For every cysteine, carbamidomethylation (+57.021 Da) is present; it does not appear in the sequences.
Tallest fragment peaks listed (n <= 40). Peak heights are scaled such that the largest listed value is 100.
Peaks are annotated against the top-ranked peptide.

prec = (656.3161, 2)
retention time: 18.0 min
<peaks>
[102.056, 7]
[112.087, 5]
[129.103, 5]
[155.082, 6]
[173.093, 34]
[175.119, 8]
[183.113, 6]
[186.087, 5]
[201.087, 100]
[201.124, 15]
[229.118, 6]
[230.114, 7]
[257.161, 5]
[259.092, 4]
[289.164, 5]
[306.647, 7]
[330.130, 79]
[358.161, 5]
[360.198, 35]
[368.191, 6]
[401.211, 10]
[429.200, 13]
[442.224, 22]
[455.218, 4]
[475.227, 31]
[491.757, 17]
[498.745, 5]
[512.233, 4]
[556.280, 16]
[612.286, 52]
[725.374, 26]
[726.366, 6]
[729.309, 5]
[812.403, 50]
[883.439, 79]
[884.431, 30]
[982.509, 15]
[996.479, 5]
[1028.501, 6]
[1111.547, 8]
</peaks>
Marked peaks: immonium E at 102.056 | immonium R-NH3 at 112.087 | a2 at 173.093 | y1 at 175.119 | int. SL-H2O at 183.113 | int. AGG at 186.087 | b2 at 201.087 | int. SL at 201.124 | int. EV at 229.118 | int. EE at 259.092 | y3 at 289.164 | y6 2+ at 306.647 | b3 at 330.130 | int. EEV at 358.161 | y4 at 360.198 | b4 at 429.200 | y9 2+ at 442.224 | y5 at 475.227 | y10 2+ at 491.757 | y11 2+ at 556.280 | y6 at 612.286 | y7 at 725.374 | y8 at 812.403 | y9 at 883.439 | y10 at 982.509 | y11 at 1111.547
Sequences that fit: {"AEEVASLHDAGGR": "confident, 99%"}
Mods: none; Backbone bonds with an ion: 10 of 12; From protein: 2-keto-3-deoxy-phosphogalactonate aldolase (Pden_4930, A1BBU6)

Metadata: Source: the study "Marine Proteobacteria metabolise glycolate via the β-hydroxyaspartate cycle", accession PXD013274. Species of origin: Paracoccus denitrificans PD1222. The digestion used trypsin. Instrument | Q Exactive.